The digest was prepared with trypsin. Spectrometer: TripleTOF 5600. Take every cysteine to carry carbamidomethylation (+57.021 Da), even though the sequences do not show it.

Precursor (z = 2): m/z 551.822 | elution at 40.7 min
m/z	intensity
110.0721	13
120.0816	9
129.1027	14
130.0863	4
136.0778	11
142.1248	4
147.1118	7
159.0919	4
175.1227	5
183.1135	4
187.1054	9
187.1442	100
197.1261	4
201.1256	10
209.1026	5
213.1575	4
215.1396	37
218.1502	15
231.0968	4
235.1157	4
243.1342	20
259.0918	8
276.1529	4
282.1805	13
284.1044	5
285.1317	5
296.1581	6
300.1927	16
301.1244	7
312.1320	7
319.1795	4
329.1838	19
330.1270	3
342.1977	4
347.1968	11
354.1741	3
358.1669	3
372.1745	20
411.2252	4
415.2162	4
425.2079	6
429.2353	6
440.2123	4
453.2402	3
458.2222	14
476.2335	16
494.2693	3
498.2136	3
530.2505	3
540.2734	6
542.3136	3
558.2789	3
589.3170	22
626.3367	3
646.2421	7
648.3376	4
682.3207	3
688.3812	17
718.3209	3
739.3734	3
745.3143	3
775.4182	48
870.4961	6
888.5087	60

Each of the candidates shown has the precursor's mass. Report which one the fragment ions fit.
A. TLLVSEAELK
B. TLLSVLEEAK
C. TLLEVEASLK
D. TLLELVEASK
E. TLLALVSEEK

B, peptide TLLSVLEEAK. The b and y ion matches total 5 for A, 9 for B, 4 for C, 4 for D and 6 for E.

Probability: 99%
Matched peaks:
a2+: 187.1442
y8+: 888.5087
y7+: 775.4182
b2+: 215.1396
y5+: 589.3170
int. LEE: 372.1745
int. LE: 243.1342
y3-H2O+: 329.1838
y6+: 688.3812
y4+: 476.2335
int. LSV: 300.1927
y2+: 218.1502
y4-H2O+: 458.2222
y1-H2O+: 129.1027
int. LSV-H2O: 282.1805
y3+: 347.1968
y2-NH3+: 201.1256
int. SV: 187.1054
int. EE: 259.0918
y1+: 147.1118
int. SVLE: 429.2353
y8-H2O+: 870.4961
b2-H2O+: 197.1261
y1-NH3+: 130.0863
int. VL: 213.1575
int. EE-CO: 231.0968
int. EEA: 330.1270